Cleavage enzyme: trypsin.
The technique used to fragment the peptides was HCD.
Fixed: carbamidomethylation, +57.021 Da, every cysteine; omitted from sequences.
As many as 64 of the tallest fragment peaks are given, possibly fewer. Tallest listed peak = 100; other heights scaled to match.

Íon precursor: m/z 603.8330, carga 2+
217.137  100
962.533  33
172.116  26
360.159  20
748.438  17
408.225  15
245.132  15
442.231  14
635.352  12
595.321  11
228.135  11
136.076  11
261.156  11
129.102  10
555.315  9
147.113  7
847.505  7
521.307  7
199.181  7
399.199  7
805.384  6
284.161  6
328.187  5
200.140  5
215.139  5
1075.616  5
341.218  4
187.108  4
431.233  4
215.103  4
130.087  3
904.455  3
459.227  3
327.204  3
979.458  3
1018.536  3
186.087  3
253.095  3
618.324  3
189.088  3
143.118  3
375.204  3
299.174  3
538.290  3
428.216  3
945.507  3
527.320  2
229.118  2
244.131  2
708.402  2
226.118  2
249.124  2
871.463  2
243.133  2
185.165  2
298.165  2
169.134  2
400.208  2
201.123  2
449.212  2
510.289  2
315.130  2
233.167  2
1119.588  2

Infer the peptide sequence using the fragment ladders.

The neutral mass of the precursor (m/z 603.8330, 2+) is 1205.651 Da.

y series, reading in from the C-terminus, initial value water plus a proton (19.018):
y1 147.113: +128.095 = K
y2 261.156: +114.043 = N
y3 408.225: +147.069 = F
y4 521.307: +113.082 = L/I
y5 635.352: +114.045 = N
y6 748.438: +113.086 = L/I
y7 847.505: +99.067 = V
y8 962.533: +115.028 = D
y9 1075.616: +113.083 = L/I
Step from the last y ion to MH+: 131.04 = M

b series read N-terminus first; origin at a proton (1.007):
b2 245.132: +244.125 = tentatively F + P, or L/I + M, order unknown
b3 360.159: +115.027 = D
b4 459.227: +99.068 = V

Match: MIDVINIFNK, calculated mass 1205.648 Da. Telling L from I takes more than these masses.

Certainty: secure, 99%
Explained peaks:
m/z 129.102: y1-H2O
m/z 130.087: y1-NH3
m/z 147.113: y1
m/z 187.108: int DV-CO
m/z 200.140: int IN-CO
m/z 201.123: int ID-CO
m/z 215.103: int DV
m/z 217.137: a2
m/z 228.135: int IN
m/z 229.118: int ID
m/z 244.131: y2-NH3
m/z 245.132: b2
m/z 261.156: y2
m/z 327.204: int VIN
m/z 328.187: int IDV
m/z 341.218: int INI
m/z 360.159: b3
m/z 375.204: int NIF
m/z 408.225: y3
m/z 431.233: a4
m/z 442.231: int DVIN
m/z 459.227: b4
m/z 521.307: y4
m/z 595.321: precursor-NH3++
m/z 618.324: y5-NH3
m/z 635.352: y5
m/z 748.438: y6
m/z 847.505: y7
m/z 945.507: y8-NH3
m/z 962.533: y8
m/z 1075.616: y9
Another precursor seems to contribute: IENALFTFYLPVHDK/3 at m/z 602.99, with b2 243.133, y3 399.199, b4 428.216, y6 708.402, y7 871.463, y8 1018.536, y9 1119.588